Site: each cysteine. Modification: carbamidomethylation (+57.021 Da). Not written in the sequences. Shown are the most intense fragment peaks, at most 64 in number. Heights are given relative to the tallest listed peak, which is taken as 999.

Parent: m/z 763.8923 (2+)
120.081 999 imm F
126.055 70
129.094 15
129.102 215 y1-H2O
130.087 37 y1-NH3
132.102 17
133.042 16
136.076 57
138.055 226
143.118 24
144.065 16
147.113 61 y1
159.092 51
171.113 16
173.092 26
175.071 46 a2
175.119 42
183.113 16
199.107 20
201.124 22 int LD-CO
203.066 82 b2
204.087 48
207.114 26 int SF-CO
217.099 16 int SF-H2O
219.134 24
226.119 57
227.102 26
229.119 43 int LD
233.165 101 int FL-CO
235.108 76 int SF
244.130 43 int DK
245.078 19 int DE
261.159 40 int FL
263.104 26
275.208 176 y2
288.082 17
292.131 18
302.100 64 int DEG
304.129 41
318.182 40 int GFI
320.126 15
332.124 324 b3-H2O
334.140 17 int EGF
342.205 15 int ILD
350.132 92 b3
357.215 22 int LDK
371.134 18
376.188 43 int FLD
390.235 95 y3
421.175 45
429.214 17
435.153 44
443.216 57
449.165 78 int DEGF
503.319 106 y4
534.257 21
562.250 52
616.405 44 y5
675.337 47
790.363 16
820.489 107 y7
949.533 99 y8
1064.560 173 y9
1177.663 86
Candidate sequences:
#1 DSFLDEGFILDKK (99%)
Calculated mass: 1525.7664 Da; Share of listed intensity explained: 72%; Bonds covered: 10 of 12; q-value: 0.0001; From protein: T-complex protein 1 subunit beta (CCT2, Q940P8); Measured neutral mass: 1525.770 Da; Residues the ladder does not order: D1-S2, G7-F8

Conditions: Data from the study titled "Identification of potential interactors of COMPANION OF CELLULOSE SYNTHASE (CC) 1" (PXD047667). Source organism: Arabidopsis thaliana. Recorded for this sample: material: seedlings; time: 10 days growth; medium: liquid half-strength Murashige and Skoog with 1% sucrose; extract: microsomal fraction, anti-GFP immunoprecipitation. Digestion enzyme: trypsin. Setup: Q Exactive HF, HCD.